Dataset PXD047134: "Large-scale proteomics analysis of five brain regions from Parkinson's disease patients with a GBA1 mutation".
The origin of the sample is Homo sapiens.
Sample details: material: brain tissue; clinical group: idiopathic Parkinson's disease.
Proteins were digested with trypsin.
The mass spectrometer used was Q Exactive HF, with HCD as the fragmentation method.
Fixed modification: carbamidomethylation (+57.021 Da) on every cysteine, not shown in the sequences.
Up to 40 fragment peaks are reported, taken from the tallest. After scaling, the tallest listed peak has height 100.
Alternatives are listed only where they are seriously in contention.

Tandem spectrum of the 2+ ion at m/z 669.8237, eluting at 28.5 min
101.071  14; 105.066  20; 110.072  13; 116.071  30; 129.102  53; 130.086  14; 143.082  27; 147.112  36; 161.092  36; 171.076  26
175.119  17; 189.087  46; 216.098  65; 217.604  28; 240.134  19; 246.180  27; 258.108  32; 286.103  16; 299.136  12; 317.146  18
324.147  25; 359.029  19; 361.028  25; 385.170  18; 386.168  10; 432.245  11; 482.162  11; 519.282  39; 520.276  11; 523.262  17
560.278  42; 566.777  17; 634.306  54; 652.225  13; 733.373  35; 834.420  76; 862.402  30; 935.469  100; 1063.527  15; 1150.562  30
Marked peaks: y1 +K at 147.112, y2 +V at 246.180, y4 +GE at 432.245, y5 +S at 519.282, y6 +D at 634.306, y7 +V at 733.373, y8 +T at 834.420, y9 +T at 935.469, y10 +Q at 1063.527, y11 +S at 1150.562, b2 +ST at 189.087, y1-H2O at 129.102, y1-NH3 at 130.086, y10-H2O^2 at 523.262, y11-H2O^2 at 566.777, b2-H2O at 171.076, b3-H2O at 258.108, b4-H2O at 386.168, a2 at 161.092, internal SQ at 216.098, internal TSQ-H2O at 299.136, internal TSQ at 317.146, Q immonium at 101.071
Putative IDs:
1) STSQTTVDSGEVK	secure, 99%
Elemental formula: C53H91N15O25
Theoretical neutral mass: 1337.6311 Da
Precursor error: +1.3 ppm
From protein: Ubiquinone biosynthesis O-methyltransferase, mitochondrial (COQ3, Q9NZJ6)
Measured neutral mass: 1337.633 Da
Specificity: one end was not made by the enzyme